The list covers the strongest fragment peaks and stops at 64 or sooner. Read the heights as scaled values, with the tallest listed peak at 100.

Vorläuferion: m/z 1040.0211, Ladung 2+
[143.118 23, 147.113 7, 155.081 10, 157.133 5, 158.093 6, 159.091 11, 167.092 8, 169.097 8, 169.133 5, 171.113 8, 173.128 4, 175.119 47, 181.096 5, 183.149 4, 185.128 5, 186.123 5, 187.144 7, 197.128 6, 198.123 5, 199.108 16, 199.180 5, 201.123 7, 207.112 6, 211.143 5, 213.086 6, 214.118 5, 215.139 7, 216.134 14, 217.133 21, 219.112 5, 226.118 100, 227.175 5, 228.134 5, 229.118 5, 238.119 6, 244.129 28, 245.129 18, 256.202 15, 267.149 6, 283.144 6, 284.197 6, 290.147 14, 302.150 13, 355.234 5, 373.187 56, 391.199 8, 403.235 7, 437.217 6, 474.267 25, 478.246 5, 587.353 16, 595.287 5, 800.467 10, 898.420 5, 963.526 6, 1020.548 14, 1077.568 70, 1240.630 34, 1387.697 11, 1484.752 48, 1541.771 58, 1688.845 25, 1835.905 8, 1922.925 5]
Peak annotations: 175.119 [y1]; 290.147 [y2]; 403.235 [y3]; 474.267 [y4]; 587.353 [y5]; 800.467 [y7]; 963.526 [y8]; 1020.548 [y9]; 1077.568 [y10]; 1240.630 [y11]; 1387.697 [y12]; 1484.752 [y13]; 1541.771 [y14]; 1688.845 [y15]; 1835.905 [y16]; 1922.925 [y17]; 244.129 [b2]; 391.199 [b3]; 595.287 [b5]; 158.093 [y1-NH3]; 226.118 [b2-H2O]; 373.187 [b3-H2O]; 216.134 [a2]; 155.081 [GP internal]; 157.133 [IA-CO internal]; 185.128 [IA internal]; 186.123 [NV-CO internal]; 201.123 [LD-CO internal]; 214.118 [NV internal]; 217.133 [PF-CO internal]; 229.118 [LD internal]; 245.129 [PF internal]; 284.197 [VIA internal]; 302.150 [FGP internal]
Peptide matches:
* [Carbamidomethyl]-VSFFGPFYGGYNVIALDR (85%)
* other (15%)
Modifications: carbamidomethylation on the N-terminus; Monoisotopic mass: 2078.0262 Da; Precursor mass error: +0.7 ppm; Share of listed intensity explained: 77%; Backbone bonds with an ion: 16 of 17; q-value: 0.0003; Organism: Escherichia coli; Neutral mass: 2078.028 Da; Stretches of unproven order: N12-V13

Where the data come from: Material from Escherichia coli was analysed. Cleaved with trypsin. Mass spectrometer Q Exactive, fragmentation HCD.